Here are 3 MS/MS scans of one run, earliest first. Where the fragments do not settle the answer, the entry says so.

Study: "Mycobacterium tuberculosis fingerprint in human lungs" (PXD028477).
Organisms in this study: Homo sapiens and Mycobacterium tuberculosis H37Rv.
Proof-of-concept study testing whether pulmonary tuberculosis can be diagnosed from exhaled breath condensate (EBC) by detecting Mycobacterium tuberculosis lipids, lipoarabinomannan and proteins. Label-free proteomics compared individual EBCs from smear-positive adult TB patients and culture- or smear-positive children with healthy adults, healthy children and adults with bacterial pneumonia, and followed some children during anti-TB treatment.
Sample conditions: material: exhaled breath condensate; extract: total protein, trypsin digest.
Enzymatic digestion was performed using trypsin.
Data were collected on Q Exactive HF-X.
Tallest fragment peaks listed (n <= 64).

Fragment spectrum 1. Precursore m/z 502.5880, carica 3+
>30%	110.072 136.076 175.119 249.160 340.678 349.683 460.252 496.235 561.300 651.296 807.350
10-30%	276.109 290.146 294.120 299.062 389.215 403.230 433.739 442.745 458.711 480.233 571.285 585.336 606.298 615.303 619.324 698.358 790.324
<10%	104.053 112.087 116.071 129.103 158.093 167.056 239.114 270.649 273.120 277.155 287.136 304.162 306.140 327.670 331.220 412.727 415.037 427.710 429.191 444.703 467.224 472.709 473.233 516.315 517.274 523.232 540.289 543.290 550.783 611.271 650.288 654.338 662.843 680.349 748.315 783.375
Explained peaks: 175.119 -> y1+ +R, 331.220 -> y2+ +R, 442.745 -> y7++, 550.783 -> y9++ +TD, 615.303 -> y10++ +E, 277.155 -> b2+ +YI, 158.093 -> y1-NH3+, 433.739 -> y7-H2O++, 606.298 -> y10-H2O++, 662.843 -> y11-H2O++, 249.160 -> a2+, 112.087 -> immonium R-NH3, 136.076 -> immonium Y
Candidate: YIETDPANRDRR [long shot] or THGRNGTENINHR [long shot]
Another sequence also explains some of the peaks.
Measured neutral mass: 1504.742 Da
Probable second peptide in the scan: ERGHMLENHVER [z=3] - 304.162 -> y2+, 403.230 -> y3+, 480.233 -> b4+, 540.289 -> y4+, 611.271 -> b5+, 783.375 -> y6+

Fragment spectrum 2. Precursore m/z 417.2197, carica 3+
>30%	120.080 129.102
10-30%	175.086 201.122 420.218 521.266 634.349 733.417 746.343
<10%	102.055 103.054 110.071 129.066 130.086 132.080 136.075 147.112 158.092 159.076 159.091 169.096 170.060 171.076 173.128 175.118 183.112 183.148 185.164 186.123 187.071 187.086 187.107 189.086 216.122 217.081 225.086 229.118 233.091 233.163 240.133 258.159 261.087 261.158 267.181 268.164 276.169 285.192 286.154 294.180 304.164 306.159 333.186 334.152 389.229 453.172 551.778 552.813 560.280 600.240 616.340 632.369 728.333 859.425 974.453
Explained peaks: none made
Candidate: unknown
Measured neutral mass: 1248.637 Da

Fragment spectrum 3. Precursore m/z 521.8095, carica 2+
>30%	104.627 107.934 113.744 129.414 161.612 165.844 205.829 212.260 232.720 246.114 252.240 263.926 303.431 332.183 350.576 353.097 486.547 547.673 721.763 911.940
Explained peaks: none made
Candidate: not identified
Measured neutral mass: 1041.604 Da